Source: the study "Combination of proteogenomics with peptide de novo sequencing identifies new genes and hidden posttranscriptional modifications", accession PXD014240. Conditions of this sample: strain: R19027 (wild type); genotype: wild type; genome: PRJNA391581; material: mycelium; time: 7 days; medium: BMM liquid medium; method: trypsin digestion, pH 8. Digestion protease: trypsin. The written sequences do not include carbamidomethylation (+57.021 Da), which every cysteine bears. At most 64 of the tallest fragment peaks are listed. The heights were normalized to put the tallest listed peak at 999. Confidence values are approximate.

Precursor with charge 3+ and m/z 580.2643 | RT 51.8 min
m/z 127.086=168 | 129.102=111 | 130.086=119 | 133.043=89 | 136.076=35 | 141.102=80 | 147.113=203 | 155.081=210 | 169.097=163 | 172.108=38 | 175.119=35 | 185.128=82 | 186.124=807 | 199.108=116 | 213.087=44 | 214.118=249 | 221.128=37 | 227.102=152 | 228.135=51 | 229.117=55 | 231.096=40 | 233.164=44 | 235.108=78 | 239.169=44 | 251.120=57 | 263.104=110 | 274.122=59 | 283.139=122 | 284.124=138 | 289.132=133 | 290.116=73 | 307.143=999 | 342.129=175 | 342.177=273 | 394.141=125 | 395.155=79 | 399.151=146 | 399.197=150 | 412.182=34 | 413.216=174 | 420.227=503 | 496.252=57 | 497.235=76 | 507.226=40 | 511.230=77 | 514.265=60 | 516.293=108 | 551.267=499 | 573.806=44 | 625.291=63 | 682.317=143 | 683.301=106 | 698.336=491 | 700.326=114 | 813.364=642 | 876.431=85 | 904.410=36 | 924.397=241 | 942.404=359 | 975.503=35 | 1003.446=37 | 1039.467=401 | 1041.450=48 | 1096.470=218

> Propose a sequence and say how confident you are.
NVQATEGPEDFMICK
Posterior probability: 99%

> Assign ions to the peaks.
int. GP-CO = 127.086, y1-H2O = 129.102, y1-NH3 = 130.086, immonium C(cam) = 133.043, y1 = 147.113, int. GP = 155.081, a2 = 186.124, int. PE-CO = 199.108, int. TE-H2O = 213.087, b2 = 214.118, int. PE = 227.102, int. VQ = 228.135, int. TE = 231.096, int. DF-CO = 235.108, int. DF = 263.104, int. IC = 274.122, int. EGP = 284.124, y2-H2O = 289.132, y2-NH3 = 290.116, y2 = 307.143, int. PED = 342.129, b3 = 342.177, int. DFM = 394.141, int. GPED = 399.151, b4 = 413.216, y3 = 420.227, b5-H2O = 496.252, b5-NH3 = 497.235, int. DFMI = 507.226, y8-H2O²⁺ = 511.230, b5 = 514.265, y4 = 551.267, b6-H2O = 625.291, b7-H2O = 682.317, b7-NH3 = 683.301, y5 = 698.336, b7 = 700.326, y6 = 813.364, y7-H2O = 924.397, y7 = 942.404, y8 = 1039.467, b10 = 1041.450, y9 = 1096.470

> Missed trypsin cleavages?
Zero.

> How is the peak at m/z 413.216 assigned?
The m/z 413.216 peak is b4, meaning the first 4 residues (NVQA), charge 1+.

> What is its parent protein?
Heat shock protein Hsp88 (SMACR_01721, A0A8S8ZYJ1), residues 467 to 481.

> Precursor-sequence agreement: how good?
Error +0.5 ppm vs. calculated m/z 580.2640.